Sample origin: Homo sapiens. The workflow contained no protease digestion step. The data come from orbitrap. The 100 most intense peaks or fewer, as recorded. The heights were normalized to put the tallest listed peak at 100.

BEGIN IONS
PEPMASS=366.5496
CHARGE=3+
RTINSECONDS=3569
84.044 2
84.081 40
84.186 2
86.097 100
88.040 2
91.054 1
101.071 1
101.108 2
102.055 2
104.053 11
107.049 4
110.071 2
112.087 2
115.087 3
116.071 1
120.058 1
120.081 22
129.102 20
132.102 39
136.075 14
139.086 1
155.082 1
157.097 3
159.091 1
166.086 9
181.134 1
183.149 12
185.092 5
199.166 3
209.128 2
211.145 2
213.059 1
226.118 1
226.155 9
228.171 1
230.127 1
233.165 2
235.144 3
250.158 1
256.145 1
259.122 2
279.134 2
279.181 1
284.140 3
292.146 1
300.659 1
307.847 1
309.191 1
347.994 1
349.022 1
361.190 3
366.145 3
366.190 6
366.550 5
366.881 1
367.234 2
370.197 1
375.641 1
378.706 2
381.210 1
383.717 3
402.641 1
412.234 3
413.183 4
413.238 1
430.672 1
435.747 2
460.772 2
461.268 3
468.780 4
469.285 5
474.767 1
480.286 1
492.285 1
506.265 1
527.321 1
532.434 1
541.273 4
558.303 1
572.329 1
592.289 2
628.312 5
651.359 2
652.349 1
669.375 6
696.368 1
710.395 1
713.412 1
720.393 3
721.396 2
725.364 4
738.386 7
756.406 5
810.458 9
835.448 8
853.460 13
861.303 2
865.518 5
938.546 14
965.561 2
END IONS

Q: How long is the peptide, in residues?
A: The peptide has 9 residues.

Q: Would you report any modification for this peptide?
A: Negative.

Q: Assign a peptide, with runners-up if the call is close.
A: KPWEKSPIL
ID confidence: almost certain

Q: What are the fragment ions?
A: {"84.044": "imm E-H2O", "84.081": "imm K-NH3", "86.097": "imm L/I", "101.108": "a1", "102.055": "imm E", "132.102": "y1", "157.097": "internal SP-CO", "159.091": "imm W", "183.149": "internal PI-CO", "185.092": "internal SP", "209.128": "b2-NH3", "211.145": "internal PI", "226.155": "b2", "256.145": "internal PW-CO", "284.140": "internal PW", "366.550": "precursor+++", "366.881": "precursor+++ iso1", "370.197": "b6-NH3++", "378.706": "b6++", "412.234": "b3", "413.183": "internal PWE", "413.238": "b3 iso1", "474.767": "b8-H2O++", "541.273": "b4", "628.312": "internal PWEKS", "651.359": "b5-H2O", "652.349": "b5-NH3", "669.375": "b5", "725.364": "internal PWEKSP", "738.386": "b6-H2O", "756.406": "b6", "835.448": "b7-H2O", "853.460": "b7"}

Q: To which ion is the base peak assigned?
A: m/z 86.097 corresponds to imm L/I, i.e. the immonium ion of leucine or isoleucine.

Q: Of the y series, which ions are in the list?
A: y1.